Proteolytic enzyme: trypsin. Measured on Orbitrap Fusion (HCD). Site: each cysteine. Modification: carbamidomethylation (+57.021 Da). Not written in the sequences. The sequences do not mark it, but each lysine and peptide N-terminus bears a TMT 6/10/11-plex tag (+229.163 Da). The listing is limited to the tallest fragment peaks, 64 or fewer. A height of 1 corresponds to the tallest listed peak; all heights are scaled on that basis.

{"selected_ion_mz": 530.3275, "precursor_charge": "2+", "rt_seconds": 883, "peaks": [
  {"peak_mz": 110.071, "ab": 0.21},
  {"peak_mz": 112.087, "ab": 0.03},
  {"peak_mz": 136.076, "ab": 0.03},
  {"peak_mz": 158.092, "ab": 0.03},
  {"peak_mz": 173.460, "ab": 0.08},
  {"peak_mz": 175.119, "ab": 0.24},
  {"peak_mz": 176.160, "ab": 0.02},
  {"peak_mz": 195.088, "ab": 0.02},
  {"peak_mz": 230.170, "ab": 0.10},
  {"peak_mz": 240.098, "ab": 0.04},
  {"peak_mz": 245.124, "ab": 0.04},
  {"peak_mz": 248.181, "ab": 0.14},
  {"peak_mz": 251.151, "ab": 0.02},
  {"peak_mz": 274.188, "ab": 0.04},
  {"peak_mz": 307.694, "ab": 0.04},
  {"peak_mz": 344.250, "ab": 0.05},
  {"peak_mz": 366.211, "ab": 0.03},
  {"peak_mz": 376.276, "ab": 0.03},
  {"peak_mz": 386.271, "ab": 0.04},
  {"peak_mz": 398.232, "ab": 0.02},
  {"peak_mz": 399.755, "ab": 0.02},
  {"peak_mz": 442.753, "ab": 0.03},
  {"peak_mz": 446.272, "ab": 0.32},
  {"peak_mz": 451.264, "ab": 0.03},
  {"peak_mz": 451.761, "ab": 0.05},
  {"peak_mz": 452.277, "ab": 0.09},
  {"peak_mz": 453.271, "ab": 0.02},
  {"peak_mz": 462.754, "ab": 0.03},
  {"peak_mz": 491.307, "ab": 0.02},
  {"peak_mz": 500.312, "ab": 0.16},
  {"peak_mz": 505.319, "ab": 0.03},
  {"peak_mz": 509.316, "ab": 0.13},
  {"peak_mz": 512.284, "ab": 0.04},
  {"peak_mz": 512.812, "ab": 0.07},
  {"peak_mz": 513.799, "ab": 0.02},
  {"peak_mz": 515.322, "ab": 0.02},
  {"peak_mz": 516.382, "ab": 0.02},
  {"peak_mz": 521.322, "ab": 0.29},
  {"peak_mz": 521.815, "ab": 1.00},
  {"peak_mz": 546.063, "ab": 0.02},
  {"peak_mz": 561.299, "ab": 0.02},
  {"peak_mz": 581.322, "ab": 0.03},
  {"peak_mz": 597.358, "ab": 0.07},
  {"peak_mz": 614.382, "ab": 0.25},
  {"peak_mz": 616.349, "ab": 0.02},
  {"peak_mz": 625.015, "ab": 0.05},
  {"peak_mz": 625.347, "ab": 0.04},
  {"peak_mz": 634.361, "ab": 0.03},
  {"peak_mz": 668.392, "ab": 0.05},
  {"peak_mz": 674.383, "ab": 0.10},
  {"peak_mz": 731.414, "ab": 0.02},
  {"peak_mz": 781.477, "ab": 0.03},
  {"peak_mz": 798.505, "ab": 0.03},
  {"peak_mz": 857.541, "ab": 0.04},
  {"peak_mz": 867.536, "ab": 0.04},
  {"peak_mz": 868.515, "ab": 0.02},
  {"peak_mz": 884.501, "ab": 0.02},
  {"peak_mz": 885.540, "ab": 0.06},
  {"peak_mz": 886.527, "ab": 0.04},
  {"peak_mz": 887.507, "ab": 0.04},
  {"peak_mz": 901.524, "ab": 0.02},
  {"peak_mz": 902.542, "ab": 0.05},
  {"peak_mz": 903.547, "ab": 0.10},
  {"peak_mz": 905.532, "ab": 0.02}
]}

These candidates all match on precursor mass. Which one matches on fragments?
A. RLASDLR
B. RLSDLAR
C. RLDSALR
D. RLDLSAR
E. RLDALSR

Option E. How many b and y ions match? 5 for A, 5 for B, 7 for C, 7 for D and 9 for E.

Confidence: good
Fragment assignments: 521.815 = precursor-17^2, 446.272 = y4, 521.322 = precursor-18^2, 614.382 = b3, 175.119 = y1, 230.170 = intact tag, 674.383 = y6, 597.358 = b3-17, 885.540 = b6, 668.392 = b4-17, 857.541 = a6, 386.271 = b1, 245.124 = y2-17, 112.087 = immonium R-17, 798.505 = b5, 781.477 = b5-17, 158.092 = y1-17, 561.299 = y5, 868.515 = b6-17, 399.755 = b5^2